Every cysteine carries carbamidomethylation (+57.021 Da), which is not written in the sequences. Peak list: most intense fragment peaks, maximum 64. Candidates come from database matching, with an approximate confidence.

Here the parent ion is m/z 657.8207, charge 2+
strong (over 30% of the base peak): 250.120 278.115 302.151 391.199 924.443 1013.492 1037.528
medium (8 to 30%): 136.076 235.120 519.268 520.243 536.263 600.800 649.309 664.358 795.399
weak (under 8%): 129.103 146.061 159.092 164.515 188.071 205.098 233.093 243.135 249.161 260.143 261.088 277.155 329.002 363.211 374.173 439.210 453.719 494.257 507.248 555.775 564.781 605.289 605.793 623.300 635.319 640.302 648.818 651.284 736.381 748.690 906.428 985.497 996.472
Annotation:
136.076  immonium Y
159.092  immonium W
205.098  y1
235.120  internal PH
243.135  internal IE
249.161  internal YI-CO
250.120  a2
260.143  internal MK
261.088  b2-NH3
277.155  internal YI
278.115  b2
302.151  y2
374.173  b3-NH3
391.199  b3
439.210  y3
453.719  y7-H2O^2
494.257  internal MKPH
507.248  b8^2
519.268  y8^2
520.243  b4
536.263  y4
555.775  b9^2
600.800  y9^2
648.818  p-H2O^2
649.309  p-NH3^2
651.284  b5
664.358  y5
795.399  y6
906.428  y7-H2O
924.443  y7
985.497  a8
996.472  b8-NH3
1013.492  b8
1037.528  y8
Likeliest peptide: NYIEMKPHPW, 0.99
Theoretical neutral mass: 1313.6227 Da; Bond coverage: 9 of 9; Protein match: Growth factor receptor-bound protein 2 (GRB2, P62993); Location: 51-60; Protein's organism: Homo sapiens; Neutral mass: 1313.627 Da

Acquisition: The sample was taken from Homo sapiens. Precursor fragmentation: HCD.